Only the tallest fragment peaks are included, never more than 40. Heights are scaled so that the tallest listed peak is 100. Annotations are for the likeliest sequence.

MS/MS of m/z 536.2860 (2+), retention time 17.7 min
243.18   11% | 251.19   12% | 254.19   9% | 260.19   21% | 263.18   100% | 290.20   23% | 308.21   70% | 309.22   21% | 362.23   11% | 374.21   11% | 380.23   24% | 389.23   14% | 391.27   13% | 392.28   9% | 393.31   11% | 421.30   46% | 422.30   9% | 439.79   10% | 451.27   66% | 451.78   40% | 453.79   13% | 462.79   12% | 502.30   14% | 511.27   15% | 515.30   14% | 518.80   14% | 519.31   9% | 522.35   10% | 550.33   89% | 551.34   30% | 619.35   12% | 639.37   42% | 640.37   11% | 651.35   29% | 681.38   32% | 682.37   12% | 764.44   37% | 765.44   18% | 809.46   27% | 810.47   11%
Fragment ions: 263.18 = y2 | 290.20 = b3-H2O | 308.21 = b3 | 391.27 = y3 | 393.31 = a4 | 421.30 = b4 | 422.30 = b4 M+1 | 451.27 = y7(2+) | 522.35 = y4 | 550.33 = b5 | 551.34 = b5 M+1 | 651.35 = y5 | 681.38 = b6 | 682.37 = b6 M+1 | 764.44 = y6 | 765.44 = y6 M+1 | 809.46 = b7 | 810.47 = b7 M+1
Candidate: GLHLEMKPF
Probability correct: 99%
Formula: C50H78N12O12S
Intensity explained: 64%
Species: Saccharomyces cerevisiae

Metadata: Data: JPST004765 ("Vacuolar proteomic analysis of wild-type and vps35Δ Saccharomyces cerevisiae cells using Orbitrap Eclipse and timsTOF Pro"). Source species: Saccharomyces cerevisiae. Recorded for this sample: strain: BY4741; material: isolated vacuoles; genotype: vps35 deletion; time: stationary phase. The sample was digested using trypsin. Fragment m/z values are accurate only to about 0.5.